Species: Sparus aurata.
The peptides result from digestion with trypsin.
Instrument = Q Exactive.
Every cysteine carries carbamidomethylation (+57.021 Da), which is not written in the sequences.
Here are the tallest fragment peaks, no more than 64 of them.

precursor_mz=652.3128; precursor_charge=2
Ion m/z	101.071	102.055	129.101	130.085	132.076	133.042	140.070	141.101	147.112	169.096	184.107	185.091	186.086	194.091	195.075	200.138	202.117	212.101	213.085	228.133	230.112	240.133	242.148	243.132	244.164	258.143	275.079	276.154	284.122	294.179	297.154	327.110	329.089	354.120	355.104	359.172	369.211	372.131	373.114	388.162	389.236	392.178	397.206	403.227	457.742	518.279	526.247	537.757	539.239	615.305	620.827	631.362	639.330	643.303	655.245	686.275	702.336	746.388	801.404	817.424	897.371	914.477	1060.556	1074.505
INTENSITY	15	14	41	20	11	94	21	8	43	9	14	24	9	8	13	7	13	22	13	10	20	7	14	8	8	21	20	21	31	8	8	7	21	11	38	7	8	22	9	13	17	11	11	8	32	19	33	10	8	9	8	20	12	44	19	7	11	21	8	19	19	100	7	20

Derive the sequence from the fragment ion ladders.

Precursor at m/z 652.3128 and 2+, hence neutral mass 1302.611 Da.

Reading the y ions from the C-terminus, with water plus a proton (19.018) as the start:
y1 147.112: +128.094 = K
y2 276.154: +129.042 = E
y3 389.236: +113.082 = L/I
y4 518.279: +129.043 = E
y5 631.362: +113.083 = L/I
y6 746.388: +115.026 = D
y7 817.424: +71.036 = A
y8 914.477: +97.053 = P
y9 1074.505: +160.028 = C(+57.02)
Interval from the last y ion to the full peptide (MH+): 229.11 = a gap that fits Q + T (order open)

Combined: [gap 229.11]CPADLELEK. These steps give only the mass of each gap. Each L may be isoleucine.

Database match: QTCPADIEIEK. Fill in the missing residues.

QT accounts for the 229.11 gap (calc. 229.106).
Total: 1302.613 Da calculated, 1302.611 Da from the precursor.

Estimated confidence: 0.99
Fragment annotation: a1+ at 101.07, imm. E at 102.06, y1-H2O+ at 129.10, y1-NH3+ at 130.09, imm. C(cam) at 133.04, PA-CO internal at 141.10, y1+ at 147.11, PA internal at 169.10, a2+ at 202.12, b2-H2O+ at 212.10, b2-NH3+ at 213.09, b2+ at 230.11, IE internal at 243.13, y2-H2O+ at 258.14, y2+ at 276.15, PAD internal at 284.12, b3-H2O+ at 372.13, b3-NH3+ at 373.11, y3+ at 389.24, PADI internal at 397.21, y8++ at 457.74, y4+ at 518.28, PADIE internal at 526.25, y9++ at 537.76, y5+ at 631.36, PADIEI internal at 639.33, parent-H2O++ at 643.30, b6-H2O+ at 655.25, y6+ at 746.39, y7+ at 817.42, b8-H2O+ at 897.37, y8+ at 914.48, y9+ at 1074.51